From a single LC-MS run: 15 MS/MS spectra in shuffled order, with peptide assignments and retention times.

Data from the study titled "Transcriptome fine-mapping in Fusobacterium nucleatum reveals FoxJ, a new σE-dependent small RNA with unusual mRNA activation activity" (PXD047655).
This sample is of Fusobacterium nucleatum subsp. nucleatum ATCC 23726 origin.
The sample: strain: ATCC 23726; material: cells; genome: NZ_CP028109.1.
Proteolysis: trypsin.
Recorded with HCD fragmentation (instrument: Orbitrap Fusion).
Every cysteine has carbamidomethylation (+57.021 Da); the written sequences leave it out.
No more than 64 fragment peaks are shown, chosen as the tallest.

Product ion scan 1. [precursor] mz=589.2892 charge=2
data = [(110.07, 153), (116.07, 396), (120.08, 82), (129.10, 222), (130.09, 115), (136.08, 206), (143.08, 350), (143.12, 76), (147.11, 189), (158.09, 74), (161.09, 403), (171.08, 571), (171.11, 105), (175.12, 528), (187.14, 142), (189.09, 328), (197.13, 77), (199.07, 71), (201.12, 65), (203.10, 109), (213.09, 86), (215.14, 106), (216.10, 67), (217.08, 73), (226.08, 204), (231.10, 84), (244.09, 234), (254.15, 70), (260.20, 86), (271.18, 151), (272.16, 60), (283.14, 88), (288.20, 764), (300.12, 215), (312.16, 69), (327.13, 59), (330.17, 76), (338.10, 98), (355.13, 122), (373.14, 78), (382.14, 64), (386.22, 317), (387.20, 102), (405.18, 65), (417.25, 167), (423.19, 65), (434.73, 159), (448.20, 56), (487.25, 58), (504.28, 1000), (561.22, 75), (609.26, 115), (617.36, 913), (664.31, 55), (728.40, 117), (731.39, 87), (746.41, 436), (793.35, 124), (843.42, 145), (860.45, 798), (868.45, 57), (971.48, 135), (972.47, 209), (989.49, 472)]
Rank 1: STENELSEIR (0.99)
Ions assigned:
m/z 158.09: y1-NH3+
m/z 161.09: a2+
m/z 171.08: b2-H2O+
m/z 175.12: y1+
m/z 189.09: b2+
m/z 199.07: internal-SE-H2O
m/z 201.12: internal-LS
m/z 203.10: internal-TE-CO
m/z 213.09: internal-TE-H2O
m/z 216.10: internal-EN-CO
m/z 217.08: internal-SE
m/z 226.08: internal-EN-H2O
m/z 231.10: internal-TE
m/z 244.09: internal-EN
m/z 271.18: y2-NH3+
m/z 288.20: y2+
m/z 300.12: b3-H2O+
m/z 312.16: internal-ELS-H2O
m/z 330.17: internal-ELS
m/z 355.13: internal-ENE-H2O
m/z 373.14: internal-ENE
m/z 417.25: y3+
m/z 487.25: y4-NH3+
m/z 504.28: y4+
m/z 561.22: b5+
m/z 617.36: y5+
m/z 728.40: y6-H2O+
m/z 746.41: y6+
m/z 843.42: y7-NH3+
m/z 860.45: y7+
m/z 971.48: y8-H2O+
m/z 972.47: y8-NH3+
m/z 989.49: y8+
Retention time: 54.4 min

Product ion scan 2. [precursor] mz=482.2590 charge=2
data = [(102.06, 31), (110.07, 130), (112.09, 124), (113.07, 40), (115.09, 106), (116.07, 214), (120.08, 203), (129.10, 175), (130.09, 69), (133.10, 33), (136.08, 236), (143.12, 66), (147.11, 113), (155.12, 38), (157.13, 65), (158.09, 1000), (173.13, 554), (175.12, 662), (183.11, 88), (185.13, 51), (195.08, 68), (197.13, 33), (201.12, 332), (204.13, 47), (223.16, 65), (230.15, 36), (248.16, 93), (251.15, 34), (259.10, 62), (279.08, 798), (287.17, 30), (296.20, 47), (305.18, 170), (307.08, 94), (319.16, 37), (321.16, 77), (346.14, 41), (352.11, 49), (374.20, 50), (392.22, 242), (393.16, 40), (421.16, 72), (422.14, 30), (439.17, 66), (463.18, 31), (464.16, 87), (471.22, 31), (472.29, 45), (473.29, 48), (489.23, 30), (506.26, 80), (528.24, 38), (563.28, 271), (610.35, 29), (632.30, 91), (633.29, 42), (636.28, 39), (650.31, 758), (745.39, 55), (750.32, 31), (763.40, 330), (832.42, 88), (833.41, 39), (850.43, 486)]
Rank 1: ISLSGNSGTK (0.99)
Ions assigned:
m/z 129.10: y1-H2O+
m/z 130.09: y1-NH3+
m/z 147.11: y1+
m/z 173.13: a2+
m/z 183.11: b2-H2O+
m/z 201.12: b2+
m/z 230.15: y2-H2O+
m/z 248.16: y2+
m/z 259.10: internal-SGN
m/z 287.17: y3-H2O+
m/z 296.20: b3-H2O+
m/z 305.18: y3+
m/z 346.14: internal-SGNS
m/z 374.20: y4-H2O+
m/z 392.22: y4+
m/z 489.23: y5-NH3+
m/z 506.26: y5+
m/z 563.28: y6+
m/z 632.30: y7-H2O+
m/z 633.29: y7-NH3+
m/z 650.31: y7+
m/z 745.39: y8-H2O+
m/z 763.40: y8+
m/z 832.42: y9-H2O+
m/z 850.43: y9+
Retention time: 35.6 min

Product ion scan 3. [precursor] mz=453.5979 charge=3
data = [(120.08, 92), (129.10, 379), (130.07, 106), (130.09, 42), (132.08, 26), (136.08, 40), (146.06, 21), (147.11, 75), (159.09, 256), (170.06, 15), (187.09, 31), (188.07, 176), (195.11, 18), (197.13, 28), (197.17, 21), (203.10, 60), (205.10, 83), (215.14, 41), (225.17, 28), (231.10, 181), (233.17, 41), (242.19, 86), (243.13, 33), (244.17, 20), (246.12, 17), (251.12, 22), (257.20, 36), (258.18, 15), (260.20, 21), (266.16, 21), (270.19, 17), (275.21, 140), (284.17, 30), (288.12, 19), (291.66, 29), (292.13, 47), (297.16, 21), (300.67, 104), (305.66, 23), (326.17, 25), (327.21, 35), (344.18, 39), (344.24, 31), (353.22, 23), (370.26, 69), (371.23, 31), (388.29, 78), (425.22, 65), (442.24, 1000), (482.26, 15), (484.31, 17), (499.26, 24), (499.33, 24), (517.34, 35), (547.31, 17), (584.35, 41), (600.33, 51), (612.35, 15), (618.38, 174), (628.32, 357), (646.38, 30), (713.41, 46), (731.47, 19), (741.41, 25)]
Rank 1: RIGDWITEIKK (0.99)
Ions assigned:
m/z 129.10: y1-H2O+
m/z 130.09: y1-NH3+
m/z 147.11: y1+
m/z 159.09: Imm-W
m/z 197.13: internal-IT-H2O
m/z 203.10: internal-TE-CO
m/z 215.14: internal-IT
m/z 231.10: internal-TE
m/z 242.19: internal-IK
m/z 243.13: internal-EI
m/z 257.20: y2-H2O+
m/z 258.18: y2-NH3+
m/z 270.19: b2+
m/z 275.21: y2+
m/z 305.66: b5-H2O++
m/z 326.17: internal-ITE-H2O
m/z 327.21: b3+
m/z 344.18: internal-ITE
m/z 353.22: internal-EIK-H2O
m/z 371.23: internal-EIK
m/z 388.29: y3+
m/z 425.22: b4-NH3+
m/z 442.24: b4+
m/z 499.33: y4-H2O+
m/z 517.34: y4+
m/z 600.33: a5+
m/z 618.38: y5+
m/z 628.32: b5+
m/z 713.41: a6+
m/z 731.47: y6+
m/z 741.41: b6+
Retention time: 73.8 min

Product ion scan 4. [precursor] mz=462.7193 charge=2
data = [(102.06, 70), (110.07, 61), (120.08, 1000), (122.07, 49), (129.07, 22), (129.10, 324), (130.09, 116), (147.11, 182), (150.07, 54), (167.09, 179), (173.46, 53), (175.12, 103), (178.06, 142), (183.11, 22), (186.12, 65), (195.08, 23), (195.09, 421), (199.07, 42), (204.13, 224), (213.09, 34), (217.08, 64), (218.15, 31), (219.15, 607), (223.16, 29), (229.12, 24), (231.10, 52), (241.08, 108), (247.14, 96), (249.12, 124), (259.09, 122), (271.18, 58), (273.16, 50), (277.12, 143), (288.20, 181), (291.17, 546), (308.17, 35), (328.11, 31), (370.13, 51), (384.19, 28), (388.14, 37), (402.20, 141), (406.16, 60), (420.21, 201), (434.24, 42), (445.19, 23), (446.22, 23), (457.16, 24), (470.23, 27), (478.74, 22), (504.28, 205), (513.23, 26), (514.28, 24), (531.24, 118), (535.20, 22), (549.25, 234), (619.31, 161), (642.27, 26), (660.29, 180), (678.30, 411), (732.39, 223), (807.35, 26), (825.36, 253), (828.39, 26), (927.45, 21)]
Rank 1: VFEEESGK (0.99)
Ions assigned:
m/z 102.06: Imm-E
m/z 120.08: Imm-F
m/z 129.10: y1-H2O+
m/z 130.09: y1-NH3+
m/z 147.11: y1+
m/z 186.12: y2-H2O+
m/z 199.07: internal-ES-H2O
m/z 204.13: y2+
m/z 217.08: internal-ES
m/z 219.15: a2+
m/z 231.10: internal-EE-CO
m/z 241.08: internal-EE-H2O
m/z 247.14: b2+
m/z 249.12: internal-FE-CO
m/z 259.09: internal-EE
m/z 273.16: y3-H2O+
m/z 277.12: internal-FE
m/z 291.17: y3+
m/z 370.13: internal-EEE-H2O
m/z 388.14: internal-EEE
m/z 402.20: y4-H2O+
m/z 406.16: internal-FEE
m/z 420.21: y4+
m/z 531.24: y5-H2O+
m/z 535.20: internal-FEEE
m/z 549.25: y5+
m/z 660.29: y6-H2O+
m/z 678.30: y6+
m/z 807.35: y7-H2O+
m/z 825.36: y7+
Retention time: 31.2 min

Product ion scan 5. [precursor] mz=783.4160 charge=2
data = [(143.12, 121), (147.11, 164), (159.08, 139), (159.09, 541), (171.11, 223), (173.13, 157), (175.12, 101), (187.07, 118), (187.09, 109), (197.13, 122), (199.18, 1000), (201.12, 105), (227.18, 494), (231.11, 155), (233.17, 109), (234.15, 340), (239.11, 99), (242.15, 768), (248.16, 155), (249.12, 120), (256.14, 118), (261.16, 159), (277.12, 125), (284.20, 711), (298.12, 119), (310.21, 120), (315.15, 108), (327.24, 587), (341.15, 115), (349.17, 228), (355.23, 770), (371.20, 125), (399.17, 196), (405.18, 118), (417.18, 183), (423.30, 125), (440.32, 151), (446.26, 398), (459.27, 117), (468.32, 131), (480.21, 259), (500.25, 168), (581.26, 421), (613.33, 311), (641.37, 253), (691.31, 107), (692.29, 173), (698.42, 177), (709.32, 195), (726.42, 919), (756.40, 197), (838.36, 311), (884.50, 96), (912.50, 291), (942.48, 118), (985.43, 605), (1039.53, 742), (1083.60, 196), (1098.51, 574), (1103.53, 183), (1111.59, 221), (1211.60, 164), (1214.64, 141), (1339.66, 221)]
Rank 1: ILGAILFEQTMDSK (0.99)
Ions assigned:
m/z 143.12: internal-LG-CO
m/z 147.11: y1+
m/z 171.11: internal-LG
m/z 199.18: a2+
m/z 227.18: b2+
m/z 233.17: internal-LF-CO
m/z 234.15: y2+
m/z 242.15: internal-LGA
m/z 249.12: internal-FE-CO
m/z 261.16: internal-LF
m/z 277.12: internal-FE
m/z 284.20: b3+
m/z 327.24: a4+
m/z 349.17: y3+
m/z 355.23: b4+
m/z 405.18: internal-FEQ
m/z 440.32: a5+
m/z 468.32: b5+
m/z 480.21: y4+
m/z 581.26: y5+
m/z 691.31: y6-H2O+
m/z 692.29: y6-NH3+
m/z 709.32: y6+
m/z 838.36: y7+
m/z 985.43: y8+
m/z 1098.51: y9+
m/z 1211.60: y10+
m/z 1339.66: y12+
Apparently also in the isolation window: RVDEILWQAMPWDVM(ox)GGVAR (3+, m/z 782.39): y1+ 175.12, b3+ 371.20, y5+ 459.27, b4+ 500.25, b5+ 613.33, b6+ 726.42, b7+ 912.50, y10+ 1103.53, b9+ 1111.59
Retention time: 112.9 min

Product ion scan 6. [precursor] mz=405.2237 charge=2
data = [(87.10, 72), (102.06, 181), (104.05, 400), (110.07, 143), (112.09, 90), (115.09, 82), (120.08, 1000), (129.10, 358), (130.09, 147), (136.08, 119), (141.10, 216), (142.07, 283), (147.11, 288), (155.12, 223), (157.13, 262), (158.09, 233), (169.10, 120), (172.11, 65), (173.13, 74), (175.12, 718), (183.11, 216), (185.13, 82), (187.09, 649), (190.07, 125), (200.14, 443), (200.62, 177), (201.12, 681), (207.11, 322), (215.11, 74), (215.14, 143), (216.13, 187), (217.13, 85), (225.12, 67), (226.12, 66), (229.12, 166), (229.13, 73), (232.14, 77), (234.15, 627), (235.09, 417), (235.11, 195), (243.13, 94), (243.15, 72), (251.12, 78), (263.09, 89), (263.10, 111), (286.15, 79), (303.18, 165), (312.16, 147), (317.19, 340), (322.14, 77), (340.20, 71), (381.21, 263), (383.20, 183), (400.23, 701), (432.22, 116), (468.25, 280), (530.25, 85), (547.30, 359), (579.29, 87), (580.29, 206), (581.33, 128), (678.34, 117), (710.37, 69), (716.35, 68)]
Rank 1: VELSFSK (0.99)
Ions assigned:
m/z 102.06: Imm-E
m/z 120.08: Imm-F
m/z 129.10: y1-H2O+
m/z 130.09: y1-NH3+
m/z 147.11: y1+
m/z 201.12: a2+
m/z 216.13: y2-H2O+
m/z 229.12: b2+
m/z 234.15: y2+
m/z 322.14: internal-SFS
m/z 381.21: y3+
m/z 468.25: y4+
m/z 581.33: y5+
m/z 710.37: y6+
Apparently also in the isolation window: MMFPAGR (2+, m/z 405.19): y1+ 175.12, y2+ 232.14, b2+ 263.09, y3+ 303.18, y4+ 400.23, y5+ 547.30, y6+ 678.34
Retention time: 58.4 min

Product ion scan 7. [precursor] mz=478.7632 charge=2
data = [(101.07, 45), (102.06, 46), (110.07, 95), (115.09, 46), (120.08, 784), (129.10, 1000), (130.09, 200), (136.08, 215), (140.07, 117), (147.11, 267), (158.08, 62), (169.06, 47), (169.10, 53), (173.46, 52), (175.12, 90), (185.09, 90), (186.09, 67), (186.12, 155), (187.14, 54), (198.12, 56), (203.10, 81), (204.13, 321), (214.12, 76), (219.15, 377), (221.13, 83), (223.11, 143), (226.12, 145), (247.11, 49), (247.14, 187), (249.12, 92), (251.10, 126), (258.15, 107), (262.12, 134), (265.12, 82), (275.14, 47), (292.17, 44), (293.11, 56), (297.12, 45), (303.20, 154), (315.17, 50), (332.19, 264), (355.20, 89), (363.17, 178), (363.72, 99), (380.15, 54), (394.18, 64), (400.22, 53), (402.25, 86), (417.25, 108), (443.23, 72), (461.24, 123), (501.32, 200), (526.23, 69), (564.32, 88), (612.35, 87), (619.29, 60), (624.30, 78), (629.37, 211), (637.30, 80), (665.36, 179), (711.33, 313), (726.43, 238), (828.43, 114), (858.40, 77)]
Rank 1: KYTFNVGK (0.99)
Ions assigned:
m/z 120.08: Imm-F
m/z 129.10: y1-H2O+
m/z 130.09: y1-NH3+
m/z 136.08: Imm-Y
m/z 147.11: y1+
m/z 186.12: y2-H2O+
m/z 204.13: y2+
m/z 275.14: b2-NH3+
m/z 292.17: b2+
m/z 303.20: y3+
m/z 363.17: internal-TFN
m/z 400.22: y4-NH3+
m/z 417.25: y4+
m/z 526.23: internal-YTFN
m/z 564.32: y5+
m/z 637.30: b5-NH3+
m/z 665.36: y6+
m/z 828.43: y7+
Apparently also in the isolation window: VFSYEGQK (2+, m/z 479.24): b2+ 247.14, y3+ 332.19, y4+ 461.24, y5+ 624.30, y6+ 711.33, y7+ 858.40
Retention time: 44.8 min

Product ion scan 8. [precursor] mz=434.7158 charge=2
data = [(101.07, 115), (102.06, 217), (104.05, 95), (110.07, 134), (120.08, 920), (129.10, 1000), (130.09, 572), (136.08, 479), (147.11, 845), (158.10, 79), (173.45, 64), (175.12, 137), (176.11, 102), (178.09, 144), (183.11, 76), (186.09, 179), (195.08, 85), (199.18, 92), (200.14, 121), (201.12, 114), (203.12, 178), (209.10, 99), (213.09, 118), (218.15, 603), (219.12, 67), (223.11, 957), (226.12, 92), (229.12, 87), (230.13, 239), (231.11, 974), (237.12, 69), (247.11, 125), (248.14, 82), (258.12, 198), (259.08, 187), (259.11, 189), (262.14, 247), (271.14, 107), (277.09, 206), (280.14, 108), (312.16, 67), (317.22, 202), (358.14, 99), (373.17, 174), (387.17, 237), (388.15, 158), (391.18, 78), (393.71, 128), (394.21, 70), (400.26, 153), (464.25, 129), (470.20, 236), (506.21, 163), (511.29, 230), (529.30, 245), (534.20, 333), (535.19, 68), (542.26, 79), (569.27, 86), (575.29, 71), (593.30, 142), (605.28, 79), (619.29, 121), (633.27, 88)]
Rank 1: QFEM(ox)VAK (0.99)
Ions assigned:
m/z 101.07: a1+
m/z 102.06: Imm-E
m/z 104.05: Imm-M
m/z 120.08: Imm-F
m/z 129.10: y1-H2O+
m/z 130.09: y1-NH3+
m/z 147.11: y1+
m/z 200.14: y2-H2O+
m/z 201.12: y2-NH3+
m/z 218.15: y2+
m/z 248.14: a2+
m/z 258.12: b2-H2O+
m/z 259.11: b2-NH3+
m/z 317.22: y3+
m/z 387.17: b3-H2O+
m/z 388.15: b3-NH3+
m/z 400.26: y4-CH4SO+
m/z 464.25: y4+
m/z 529.30: y5-CH4SO+
m/z 534.20: b4-H2O+
m/z 535.19: b4-NH3+
m/z 575.29: y5-H2O+
m/z 593.30: y5+
m/z 633.27: b5-H2O+
Retention time: 33.9 min

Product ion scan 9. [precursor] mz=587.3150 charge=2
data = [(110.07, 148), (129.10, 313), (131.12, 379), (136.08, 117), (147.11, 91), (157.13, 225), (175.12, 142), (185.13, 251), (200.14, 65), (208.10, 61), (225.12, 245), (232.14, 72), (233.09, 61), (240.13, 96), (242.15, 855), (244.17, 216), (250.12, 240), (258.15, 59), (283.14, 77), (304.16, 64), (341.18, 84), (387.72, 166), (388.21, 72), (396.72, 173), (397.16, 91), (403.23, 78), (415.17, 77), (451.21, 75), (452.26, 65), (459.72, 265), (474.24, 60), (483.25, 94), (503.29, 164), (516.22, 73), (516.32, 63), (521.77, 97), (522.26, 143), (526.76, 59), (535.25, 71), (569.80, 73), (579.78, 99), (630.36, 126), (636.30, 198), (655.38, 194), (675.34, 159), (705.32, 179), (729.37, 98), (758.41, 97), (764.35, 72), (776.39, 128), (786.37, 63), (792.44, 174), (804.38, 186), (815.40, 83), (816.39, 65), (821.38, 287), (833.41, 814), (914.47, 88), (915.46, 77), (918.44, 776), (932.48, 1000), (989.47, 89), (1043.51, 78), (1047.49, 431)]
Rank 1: LQVGTGDRAEK (0.99)
Ions assigned:
m/z 129.10: y1-H2O+
m/z 147.11: y1+
m/z 225.12: b2-NH3+
m/z 242.15: b2+
m/z 258.15: y2-H2O+
m/z 503.29: y4+
m/z 521.77: y10-H2O++
m/z 522.26: y10-NH3++
m/z 675.34: y6+
m/z 776.39: y7+
m/z 815.40: y8-H2O+
m/z 816.39: y8-NH3+
m/z 833.41: y8+
m/z 914.47: y9-H2O+
m/z 915.46: y9-NH3+
m/z 932.48: y9+
m/z 1043.51: y10-NH3+
Retention time: 30.6 min

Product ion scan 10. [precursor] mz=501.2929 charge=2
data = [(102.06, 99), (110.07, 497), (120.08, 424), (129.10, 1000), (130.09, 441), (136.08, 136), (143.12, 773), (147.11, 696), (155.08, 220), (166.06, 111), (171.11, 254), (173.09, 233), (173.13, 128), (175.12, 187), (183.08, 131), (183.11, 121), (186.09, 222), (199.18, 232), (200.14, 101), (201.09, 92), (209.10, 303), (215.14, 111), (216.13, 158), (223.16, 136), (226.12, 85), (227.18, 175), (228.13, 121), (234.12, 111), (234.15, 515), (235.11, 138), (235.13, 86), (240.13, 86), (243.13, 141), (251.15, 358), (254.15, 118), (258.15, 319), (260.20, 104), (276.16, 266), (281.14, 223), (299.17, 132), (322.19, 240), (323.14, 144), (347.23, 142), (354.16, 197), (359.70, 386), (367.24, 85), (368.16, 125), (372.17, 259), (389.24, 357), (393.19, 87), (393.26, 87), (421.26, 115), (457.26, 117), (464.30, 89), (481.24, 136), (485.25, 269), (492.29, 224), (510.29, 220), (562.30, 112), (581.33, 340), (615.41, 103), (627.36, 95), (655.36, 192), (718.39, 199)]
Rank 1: GILHAYLSK (0.99)
Ions assigned:
m/z 110.07: Imm-H
m/z 129.10: y1-H2O+
m/z 130.09: y1-NH3+
m/z 136.08: Imm-Y
m/z 143.12: a2+
m/z 147.11: y1+
m/z 171.11: b2+
m/z 216.13: y2-H2O+
m/z 234.15: y2+
m/z 322.19: internal-LHA
m/z 347.23: y3+
m/z 359.70: y6++
m/z 372.17: internal-HAY
m/z 393.26: a4+
m/z 421.26: b4+
m/z 464.30: a5+
m/z 485.25: internal-LHAY
m/z 492.29: b5+
m/z 510.29: y4+
m/z 581.33: y5+
m/z 627.36: a6+
m/z 655.36: b6+
m/z 718.39: y6+
Retention time: 57.5 min

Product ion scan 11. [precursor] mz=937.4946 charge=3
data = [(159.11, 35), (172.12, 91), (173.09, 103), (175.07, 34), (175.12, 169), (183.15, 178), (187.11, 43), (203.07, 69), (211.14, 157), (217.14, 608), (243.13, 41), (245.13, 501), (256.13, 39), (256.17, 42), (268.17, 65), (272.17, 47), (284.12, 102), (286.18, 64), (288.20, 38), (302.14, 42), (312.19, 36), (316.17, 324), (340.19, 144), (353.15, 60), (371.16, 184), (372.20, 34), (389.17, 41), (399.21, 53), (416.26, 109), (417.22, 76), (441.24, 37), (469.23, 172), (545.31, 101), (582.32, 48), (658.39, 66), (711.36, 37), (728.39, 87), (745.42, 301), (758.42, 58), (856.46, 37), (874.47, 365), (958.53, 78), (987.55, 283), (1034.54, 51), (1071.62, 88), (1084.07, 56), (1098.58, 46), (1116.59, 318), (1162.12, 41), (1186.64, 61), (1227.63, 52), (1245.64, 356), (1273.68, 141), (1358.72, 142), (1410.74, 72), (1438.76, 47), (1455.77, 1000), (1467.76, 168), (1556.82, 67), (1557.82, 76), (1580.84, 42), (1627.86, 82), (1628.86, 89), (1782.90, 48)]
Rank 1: DSVSVGVVATLSDIGHSDLSINQLLDR (0.99)
Ions assigned:
m/z 175.07: a2+
m/z 175.12: y1+
m/z 203.07: b2+
m/z 284.12: b3-H2O+
m/z 302.14: b3+
m/z 371.16: b4-H2O+
m/z 389.17: b4+
m/z 758.42: y6+
m/z 958.53: y8+
m/z 1034.54: y19++
m/z 1071.62: y9+
m/z 1084.07: y20++
m/z 1162.12: y22++
m/z 1186.64: y10+
m/z 1273.68: y11+
m/z 1410.74: y12+
m/z 1467.76: y13+
m/z 1580.84: y14+
m/z 1782.90: y16+
Apparently also in the isolation window: MLATPLEEIESLEQLR (2+, m/z 936.49): b2+ 245.13, y2+ 288.20, b3+ 316.17, y3+ 416.26, b4+ 417.22, y4+ 545.31, y5+ 658.39, y6+ 745.42, y7+ 874.47, y8+ 987.55, y9+ 1116.59, y10+ 1245.64, y11+ 1358.72, y12+ 1455.77, y13+ 1556.82, y14+ 1627.86
Retention time: 131.3 min

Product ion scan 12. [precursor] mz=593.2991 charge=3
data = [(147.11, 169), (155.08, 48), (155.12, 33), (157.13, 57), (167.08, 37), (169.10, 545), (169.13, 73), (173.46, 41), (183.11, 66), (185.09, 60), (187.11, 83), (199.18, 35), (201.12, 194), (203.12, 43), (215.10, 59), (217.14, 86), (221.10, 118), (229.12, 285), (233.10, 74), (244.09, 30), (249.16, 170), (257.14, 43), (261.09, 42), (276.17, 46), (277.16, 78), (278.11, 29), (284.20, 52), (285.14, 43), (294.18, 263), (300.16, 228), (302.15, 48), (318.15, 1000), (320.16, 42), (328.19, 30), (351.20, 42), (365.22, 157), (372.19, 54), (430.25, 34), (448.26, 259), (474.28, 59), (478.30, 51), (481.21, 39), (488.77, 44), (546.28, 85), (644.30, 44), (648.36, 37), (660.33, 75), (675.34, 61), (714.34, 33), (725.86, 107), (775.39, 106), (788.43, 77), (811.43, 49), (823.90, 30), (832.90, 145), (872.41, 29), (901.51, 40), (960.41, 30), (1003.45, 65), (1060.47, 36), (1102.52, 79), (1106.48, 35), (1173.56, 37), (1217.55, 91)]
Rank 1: IDVMLDDRDEKPGFK (0.99)
Ions assigned:
m/z 147.11: y1+
m/z 201.12: a2+
m/z 229.12: b2+
m/z 276.17: y2-H2O+
m/z 277.16: y2-NH3+
m/z 294.18: y2+
m/z 302.15: internal-PGF
m/z 328.19: b3+
m/z 351.20: y3+
m/z 430.25: y4-H2O+
m/z 448.26: y4+
m/z 488.77: y8++
m/z 546.28: y9++
m/z 660.33: y11++
m/z 725.86: y12++
m/z 775.39: y13++
m/z 823.90: y14-H2O++
m/z 832.90: y14++
Retention time: 63.4 min

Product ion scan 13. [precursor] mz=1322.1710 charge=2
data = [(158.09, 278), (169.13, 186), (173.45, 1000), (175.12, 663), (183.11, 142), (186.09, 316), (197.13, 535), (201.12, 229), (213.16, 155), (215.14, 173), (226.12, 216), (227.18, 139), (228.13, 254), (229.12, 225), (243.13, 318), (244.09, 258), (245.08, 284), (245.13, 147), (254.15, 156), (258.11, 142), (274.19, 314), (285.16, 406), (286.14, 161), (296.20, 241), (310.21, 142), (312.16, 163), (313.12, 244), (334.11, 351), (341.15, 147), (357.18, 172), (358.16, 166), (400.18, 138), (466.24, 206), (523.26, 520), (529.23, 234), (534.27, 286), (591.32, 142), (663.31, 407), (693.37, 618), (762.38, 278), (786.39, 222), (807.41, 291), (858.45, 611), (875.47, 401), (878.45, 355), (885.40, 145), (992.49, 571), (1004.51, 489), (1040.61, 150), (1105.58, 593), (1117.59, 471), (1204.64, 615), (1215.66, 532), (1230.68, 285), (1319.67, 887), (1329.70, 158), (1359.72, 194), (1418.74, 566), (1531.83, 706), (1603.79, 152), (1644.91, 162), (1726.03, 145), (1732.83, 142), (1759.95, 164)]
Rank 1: NAVDELNENILVDVLNANGIGGYAR (0.99)
Ions assigned:
m/z 158.09: a2+
m/z 175.12: y1+
m/z 186.09: b2+
m/z 213.16: internal-LV
m/z 215.14: internal-EL-CO
m/z 227.18: internal-IL
m/z 228.13: internal-LN
m/z 243.13: internal-EL
m/z 244.09: internal-NE
m/z 245.08: internal-DE
m/z 285.16: b3+
m/z 286.14: internal-AVD
m/z 357.18: internal-ELN
m/z 358.16: internal-DEL
m/z 400.18: b4+
m/z 466.24: y4+
m/z 523.26: y5+
m/z 529.23: b5+
m/z 693.37: y7+
m/z 807.41: y8+
m/z 878.45: y9+
m/z 885.40: b8+
m/z 992.49: y10+
m/z 1105.58: y11+
m/z 1204.64: y12+
m/z 1319.67: y13+
m/z 1418.74: y14+
m/z 1531.83: y15+
m/z 1644.91: y16+
Retention time: 131.9 min

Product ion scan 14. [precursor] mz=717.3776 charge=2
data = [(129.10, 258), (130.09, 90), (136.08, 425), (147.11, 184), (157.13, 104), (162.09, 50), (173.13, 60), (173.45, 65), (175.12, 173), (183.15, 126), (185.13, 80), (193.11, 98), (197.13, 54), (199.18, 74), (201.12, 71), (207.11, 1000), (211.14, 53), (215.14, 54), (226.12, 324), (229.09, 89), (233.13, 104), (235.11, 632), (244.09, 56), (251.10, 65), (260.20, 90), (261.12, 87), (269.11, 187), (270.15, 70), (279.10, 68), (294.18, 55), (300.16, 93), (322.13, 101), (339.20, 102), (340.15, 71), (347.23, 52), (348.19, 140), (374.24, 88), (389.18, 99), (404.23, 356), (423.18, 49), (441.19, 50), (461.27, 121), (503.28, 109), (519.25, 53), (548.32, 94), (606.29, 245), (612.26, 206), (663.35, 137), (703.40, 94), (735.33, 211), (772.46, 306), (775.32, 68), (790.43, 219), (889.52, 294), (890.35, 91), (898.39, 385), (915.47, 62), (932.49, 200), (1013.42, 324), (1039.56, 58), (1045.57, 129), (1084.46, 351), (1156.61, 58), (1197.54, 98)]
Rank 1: YPQICPTINSIK (0.99)
Ions assigned:
m/z 129.10: y1-H2O+
m/z 130.09: y1-NH3+
m/z 136.08: Imm-Y
m/z 147.11: y1+
m/z 233.13: a2+
m/z 260.20: y2+
m/z 261.12: b2+
m/z 339.20: internal-PQI
m/z 347.23: y3+
m/z 389.18: b3+
m/z 461.27: y4+
m/z 772.46: y7+
m/z 915.47: y8-NH3+
m/z 932.49: y8+
m/z 1045.57: y9+
m/z 1156.61: y10-NH3+
Retention time: 75.9 min

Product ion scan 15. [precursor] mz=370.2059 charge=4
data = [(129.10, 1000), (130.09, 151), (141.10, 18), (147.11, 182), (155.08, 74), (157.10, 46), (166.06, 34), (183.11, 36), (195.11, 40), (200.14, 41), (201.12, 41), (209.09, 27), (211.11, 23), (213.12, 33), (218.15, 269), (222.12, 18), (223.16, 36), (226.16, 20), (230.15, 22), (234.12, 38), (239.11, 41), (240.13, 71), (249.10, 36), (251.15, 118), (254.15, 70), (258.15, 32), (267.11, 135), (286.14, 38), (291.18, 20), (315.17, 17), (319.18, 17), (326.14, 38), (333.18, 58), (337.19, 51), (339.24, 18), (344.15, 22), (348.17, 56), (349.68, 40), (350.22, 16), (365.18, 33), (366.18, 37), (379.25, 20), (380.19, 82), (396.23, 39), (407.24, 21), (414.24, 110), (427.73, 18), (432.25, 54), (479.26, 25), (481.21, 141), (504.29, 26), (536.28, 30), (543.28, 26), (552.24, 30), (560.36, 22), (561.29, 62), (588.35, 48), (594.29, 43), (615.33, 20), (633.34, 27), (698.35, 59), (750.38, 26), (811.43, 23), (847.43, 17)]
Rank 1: GVKEPGVLHEVDAK (0.99)
Ions assigned:
m/z 129.10: a2+
m/z 130.09: y1-NH3+
m/z 147.11: y1+
m/z 155.08: internal-PG
m/z 157.10: b2+
m/z 200.14: y2-H2O+
m/z 201.12: y2-NH3+
m/z 218.15: y2+
m/z 223.16: internal-LH-CO
m/z 230.15: internal-KE-CO
m/z 239.11: internal-HE-CO
m/z 240.13: internal-KE-H2O
m/z 249.10: internal-HE-H2O
m/z 251.15: internal-LH
m/z 254.15: internal-PGV
m/z 258.15: internal-KE
m/z 267.11: internal-HE
m/z 286.14: internal-VDA
m/z 315.17: y3-H2O+
m/z 326.14: internal-EVD-H2O
m/z 333.18: y3+
m/z 344.15: internal-EVD
m/z 348.17: internal-HEV-H2O
m/z 349.68: y6++
m/z 350.22: internal-VLH
m/z 366.18: internal-HEV
m/z 380.19: internal-LHE
m/z 396.23: b4-H2O+
m/z 407.24: internal-GVLH
m/z 414.24: b4+
m/z 432.25: y4+
m/z 479.26: internal-VLHE
m/z 481.21: internal-HEVD
m/z 504.29: internal-PGVLH
m/z 543.28: y5-H2O+
m/z 561.29: y5+
m/z 633.34: internal-PGVLHE
m/z 698.35: y6+
m/z 811.43: y7+
Retention time: 47.3 min